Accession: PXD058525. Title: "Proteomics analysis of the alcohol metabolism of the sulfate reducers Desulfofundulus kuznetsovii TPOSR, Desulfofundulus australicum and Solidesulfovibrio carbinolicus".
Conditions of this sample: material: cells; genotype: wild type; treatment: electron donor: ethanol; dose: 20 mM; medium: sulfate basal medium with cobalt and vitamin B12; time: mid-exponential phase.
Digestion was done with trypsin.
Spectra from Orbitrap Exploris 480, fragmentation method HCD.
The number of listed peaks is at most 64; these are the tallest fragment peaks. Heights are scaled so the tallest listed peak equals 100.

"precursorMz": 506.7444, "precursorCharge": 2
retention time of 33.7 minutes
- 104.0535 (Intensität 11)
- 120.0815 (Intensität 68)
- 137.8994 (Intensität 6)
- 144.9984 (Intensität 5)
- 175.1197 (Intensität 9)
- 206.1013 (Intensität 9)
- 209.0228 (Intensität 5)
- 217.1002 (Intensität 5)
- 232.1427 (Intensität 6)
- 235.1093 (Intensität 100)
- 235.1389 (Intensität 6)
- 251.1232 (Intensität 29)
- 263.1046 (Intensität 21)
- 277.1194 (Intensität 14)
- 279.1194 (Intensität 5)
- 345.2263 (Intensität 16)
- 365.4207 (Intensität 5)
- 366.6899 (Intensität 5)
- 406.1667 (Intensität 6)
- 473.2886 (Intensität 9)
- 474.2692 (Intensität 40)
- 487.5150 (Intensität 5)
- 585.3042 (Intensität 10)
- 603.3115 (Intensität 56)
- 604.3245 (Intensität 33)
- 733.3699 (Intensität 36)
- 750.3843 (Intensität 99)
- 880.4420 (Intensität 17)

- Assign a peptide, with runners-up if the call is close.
  - DFFEELGR	confident

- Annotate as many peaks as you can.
  235.1093 a2, 750.3843 y6, 120.0815 imm. F, 603.3115 y5, 474.2692 y4, 263.1046 b2, 345.2263 y3, 277.1194 internal FE, 585.3042 y5-H2O, 175.1197 y1, 232.1427 y2, 366.6899 y6-H2O^2

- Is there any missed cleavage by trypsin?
  There are none.

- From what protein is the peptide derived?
  DNA mismatch repair protein MutL (mutL, A0A4P6HQ66, Solidesulfovibrio carbinolicus), residues 362 to 369.

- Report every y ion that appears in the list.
  y1, y2, y3, y4, y5 and y6.

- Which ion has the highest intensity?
  m/z 235.1093, ion a2, the first 2 residues (DF), charge 1+, minus CO.